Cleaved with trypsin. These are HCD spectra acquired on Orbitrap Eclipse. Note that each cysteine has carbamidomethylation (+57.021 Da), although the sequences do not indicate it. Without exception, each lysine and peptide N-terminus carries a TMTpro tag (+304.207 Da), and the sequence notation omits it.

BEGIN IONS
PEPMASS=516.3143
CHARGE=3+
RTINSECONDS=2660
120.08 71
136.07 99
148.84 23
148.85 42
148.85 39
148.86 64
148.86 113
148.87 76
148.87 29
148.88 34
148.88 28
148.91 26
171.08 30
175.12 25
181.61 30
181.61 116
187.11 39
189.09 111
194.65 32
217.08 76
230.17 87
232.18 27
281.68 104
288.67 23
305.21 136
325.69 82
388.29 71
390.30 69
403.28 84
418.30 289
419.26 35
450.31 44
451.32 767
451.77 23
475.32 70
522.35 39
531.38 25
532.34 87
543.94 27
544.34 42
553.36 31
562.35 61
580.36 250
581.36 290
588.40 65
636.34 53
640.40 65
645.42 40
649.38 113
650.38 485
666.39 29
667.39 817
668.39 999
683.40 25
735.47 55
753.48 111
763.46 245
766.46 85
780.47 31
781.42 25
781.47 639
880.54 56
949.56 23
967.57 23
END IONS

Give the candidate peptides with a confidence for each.
LYSLVSEK [very high]

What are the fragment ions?
  451.32 y1
  580.36 y2
  667.39 y3
  766.46 y4
  418.30 b1
  581.36 b2
  668.39 b3
  781.47 b4
  880.54 b5
  967.57 b6
  562.35 y2-H2O
  281.68 y2-H2O 2+
  649.38 y3-H2O
  650.38 b3-H2O
  763.46 b4-H2O
  949.56 b6-H2O
  390.30 a1
  553.36 a2
  640.40 a3
  753.48 a4
  187.11 int(VS)
  189.09 int(SE-CO)
  217.08 int(SE)
  136.07 imm(Y)
  305.21 intact tag

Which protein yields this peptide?
Intraflagellar transport protein 81 homolog (IFT81, Q8WYA0), residues 493 to 500.

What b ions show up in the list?
b1, b2, b3, b4, b5 and b6.